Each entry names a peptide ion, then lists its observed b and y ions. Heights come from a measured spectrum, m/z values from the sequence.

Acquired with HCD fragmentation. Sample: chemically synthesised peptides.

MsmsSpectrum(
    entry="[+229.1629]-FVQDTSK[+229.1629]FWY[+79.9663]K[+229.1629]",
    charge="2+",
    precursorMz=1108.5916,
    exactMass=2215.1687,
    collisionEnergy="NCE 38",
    peaks=[(376.276, 49, "y1"), (377.239, 98, "b1"), (476.307, 69, "b2"), (604.366, 35, "b3"), (619.305, 35, "y2"), (632.869, 10, "b7 2+"), (655.359, 8, "y5 2+"), (706.403, 12, "b8 2+"), (719.393, 100, "b4"), (749.399, 27, "y7 2+"), (799.443, 11, "b9 2+"), (805.385, 38, "y3"), (806.912, 8, "y8 2+"), (820.440, 17, "b5"), (907.472, 14, "b6"), (920.476, 21, "y10 2+"), (920.957, 11, "b10 2+"), (952.453, 36, "y4"), (1264.730, 12, "b7"), (1309.711, 7, "y5"), (1411.799, 15, "b8")]
)

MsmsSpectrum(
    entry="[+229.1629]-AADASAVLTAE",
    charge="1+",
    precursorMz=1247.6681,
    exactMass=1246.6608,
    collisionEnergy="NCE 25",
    peaks=[(301.207, 6, "b1"), (372.244, 7, "b2"), (487.271, 32, "b3"), (558.308, 14, "b4"), (645.341, 15, "b5"), (716.378, 50, "b6"), (815.446, 100, "b7"), (928.530, 99, "b8"), (1029.578, 46, "b9"), (1100.615, 23, "b10")]
)

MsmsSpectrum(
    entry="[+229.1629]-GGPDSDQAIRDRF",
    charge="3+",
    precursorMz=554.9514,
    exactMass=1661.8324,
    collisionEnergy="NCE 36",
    peaks=[(166.086, 3, "y1"), (287.192, 6, "b1"), (322.187, 31, "y2"), (344.213, 27, "b2"), (389.222, 2, "y6 2+"), (437.214, 8, "y3"), (453.251, 76, "y7 2+"), (510.765, 1, "y8 2+"), (554.281, 45, "y9 2+"), (556.293, 100, "b4"), (613.820, 4, "b10 2+"), (643.325, 14, "b5"), (671.333, 24, "b11 2+"), (688.831, 2, "y12 2+"), (758.352, 55, "b6"), (886.410, 2, "b7"), (957.448, 3, "b8"), (1070.532, 1, "b9")]
)

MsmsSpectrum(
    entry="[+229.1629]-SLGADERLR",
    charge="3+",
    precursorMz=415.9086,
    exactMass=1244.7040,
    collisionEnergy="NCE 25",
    peaks=[(175.119, 4, "y1"), (222.656, 5, "y3 2+"), (287.177, 100, "y4 2+"), (317.202, 2, "b1"), (430.286, 2, "b2"), (479.761, 3, "b7 2+"), (487.308, 5, "b3"), (536.303, 2, "b8 2+"), (558.345, 3, "b4"), (673.372, 48, "b5"), (802.414, 1, "b6")]
)

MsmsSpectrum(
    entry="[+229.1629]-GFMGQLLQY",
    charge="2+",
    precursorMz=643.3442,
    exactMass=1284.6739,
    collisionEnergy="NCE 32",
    peaks=[(182.081, 5, "y1"), (310.140, 8, "y2"), (434.260, 4, "b2"), (565.301, 14, "b3"), (622.322, 9, "b4"), (750.381, 100, "b5"), (863.465, 86, "b6"), (976.549, 34, "b7"), (1104.607, 3, "b8")]
)

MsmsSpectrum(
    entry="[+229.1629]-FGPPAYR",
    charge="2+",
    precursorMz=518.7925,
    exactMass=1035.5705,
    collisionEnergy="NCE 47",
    peaks=[(175.119, 51, "y1"), (338.182, 6, "y2"), (377.239, 21, "b1"), (409.219, 2, "y3"), (434.260, 100, "b2"), (506.272, 6, "y4"), (531.313, 13, "b3"), (603.325, 8, "y5"), (628.366, 1, "b4"), (660.346, 9, "y6"), (699.403, 8, "b5")]
)